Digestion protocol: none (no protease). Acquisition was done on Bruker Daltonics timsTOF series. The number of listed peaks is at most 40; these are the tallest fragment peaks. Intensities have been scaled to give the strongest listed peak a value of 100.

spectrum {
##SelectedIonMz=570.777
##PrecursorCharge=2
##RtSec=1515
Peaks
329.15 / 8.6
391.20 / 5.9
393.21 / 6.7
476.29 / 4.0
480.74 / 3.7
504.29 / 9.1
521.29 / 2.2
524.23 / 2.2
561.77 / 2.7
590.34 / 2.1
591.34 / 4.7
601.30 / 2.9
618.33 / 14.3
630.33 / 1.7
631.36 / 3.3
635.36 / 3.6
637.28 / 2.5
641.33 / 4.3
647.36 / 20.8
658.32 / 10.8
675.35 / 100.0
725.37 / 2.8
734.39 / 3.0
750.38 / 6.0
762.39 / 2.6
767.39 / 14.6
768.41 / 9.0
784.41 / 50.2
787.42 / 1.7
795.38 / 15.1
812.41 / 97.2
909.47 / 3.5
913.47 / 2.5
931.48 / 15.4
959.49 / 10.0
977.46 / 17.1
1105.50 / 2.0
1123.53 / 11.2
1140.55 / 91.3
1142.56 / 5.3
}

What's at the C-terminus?
The residue is tyrosine (Y).

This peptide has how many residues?
Residue count: 9.

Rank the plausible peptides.
RFSINGHFY
How sure: 99%
Runners-up: none

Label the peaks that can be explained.
y2 (329.15), y5 (637.28), b3 (391.20), b4 (504.29), b5 (618.33), b6 (675.35), b7 (812.41), b8 (959.49), b5-NH3 (601.30), b6-NH3 (658.32), b7-NH3 (795.38), a4 (476.29), a5 (590.34), a6 (647.36), a7 (784.41), a8 (931.48), parent-H2O^2 (561.77), parent (1140.55)

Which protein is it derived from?
Ras association domain-containing protein 2 (RASSF2, P50749), residues 168 to 176; the same sequence is also encoded elsewhere (other genes: 1).

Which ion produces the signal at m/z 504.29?
The peak at m/z 504.29 comes from b4, that is, the first 4 residues (RFSI), charge 1+.

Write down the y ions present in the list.
y2 and y5.